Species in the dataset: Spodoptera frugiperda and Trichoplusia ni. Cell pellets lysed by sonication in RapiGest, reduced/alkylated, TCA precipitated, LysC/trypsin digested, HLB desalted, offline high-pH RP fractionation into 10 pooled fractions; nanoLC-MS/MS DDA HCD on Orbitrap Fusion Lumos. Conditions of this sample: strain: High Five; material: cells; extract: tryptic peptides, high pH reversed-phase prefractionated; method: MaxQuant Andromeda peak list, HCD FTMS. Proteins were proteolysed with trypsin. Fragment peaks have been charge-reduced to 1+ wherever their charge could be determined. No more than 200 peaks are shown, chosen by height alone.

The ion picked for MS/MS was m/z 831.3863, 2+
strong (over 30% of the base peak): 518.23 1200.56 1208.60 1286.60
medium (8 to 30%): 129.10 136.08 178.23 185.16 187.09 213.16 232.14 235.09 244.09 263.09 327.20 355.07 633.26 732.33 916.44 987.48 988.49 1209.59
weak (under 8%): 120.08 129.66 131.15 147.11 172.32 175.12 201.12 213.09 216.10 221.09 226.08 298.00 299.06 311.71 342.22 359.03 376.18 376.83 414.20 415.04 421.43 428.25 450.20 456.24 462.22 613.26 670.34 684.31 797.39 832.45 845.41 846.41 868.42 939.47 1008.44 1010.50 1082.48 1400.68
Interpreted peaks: [(175.12, "y1"), (232.14, "y2"), (518.23, "y5"), (633.26, "y6"), (732.33, "y7"), (845.41, "y8"), (916.44, "y9"), (987.48, "y10"), (1286.60, "y13"), (263.09, "b2"), (376.18, "b3"), (414.20, "y8-H2O^2+"), (235.09, "a2"), (988.49, "y10 M+1")]
Matches:
  MMLSPDAALVDGNDGR, 0.99
PTMs: none
Elemental formula: C67H112N20O25S2
Precursor mass error: +1.9 ppm
Share of listed intensity explained: 34%
Cleavages seen: 10 of 15
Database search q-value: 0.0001
From protein: Nuclear pore complex protein Nup160 (LOC113501404, A0A7E5WC87)
Residues: 538-553
Protein's organism: Trichoplusia ni
Order not fixed by the main ion series: S4-D6, G12-D14